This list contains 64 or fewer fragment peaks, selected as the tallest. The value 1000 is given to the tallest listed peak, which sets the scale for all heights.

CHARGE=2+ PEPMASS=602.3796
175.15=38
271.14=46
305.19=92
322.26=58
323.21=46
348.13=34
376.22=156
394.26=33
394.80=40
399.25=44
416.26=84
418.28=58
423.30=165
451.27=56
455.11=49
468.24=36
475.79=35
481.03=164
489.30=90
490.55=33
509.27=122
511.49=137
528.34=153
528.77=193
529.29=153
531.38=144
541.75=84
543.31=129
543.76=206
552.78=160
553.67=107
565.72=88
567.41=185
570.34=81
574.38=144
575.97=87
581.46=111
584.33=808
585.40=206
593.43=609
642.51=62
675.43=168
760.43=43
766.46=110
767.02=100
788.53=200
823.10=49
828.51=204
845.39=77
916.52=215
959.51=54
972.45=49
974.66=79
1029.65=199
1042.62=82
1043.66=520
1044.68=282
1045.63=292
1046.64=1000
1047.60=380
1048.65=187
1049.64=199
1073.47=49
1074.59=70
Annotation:
parent-H2O²⁺ 593.43
b6 916.52
y7 828.51
b4 788.53
b7 1029.65
b3 675.43
b1 376.22
y5 529.29
y4 416.26
b5 845.39
y6 642.51
y2-NH3 271.14
y4-NH3 399.25
a4 760.43
y1 175.15
a1 348.13
Hits: {"[TMTpro]-AWLLGALR": "99%"}
Modified residues: a TMTpro tag on the N-terminus | Theoretical neutral mass: 1202.7460 Da | Intensity explained: 23% | Backbone bonds with an ion: 7 of 7 | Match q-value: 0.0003 | Precursor neutral mass: 1202.745 Da

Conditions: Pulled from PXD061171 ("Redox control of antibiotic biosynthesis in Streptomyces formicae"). The sample material stems from Streptomyces formicae. Conditions of this sample: material: whole-cell biomass; medium: SFM agar; time: 5 days growth. enzyme=trypsin. MS/MS on Orbitrap Eclipse, fragmentation by CID. Fragment masses are of low resolution, good to about 0.5 m/z.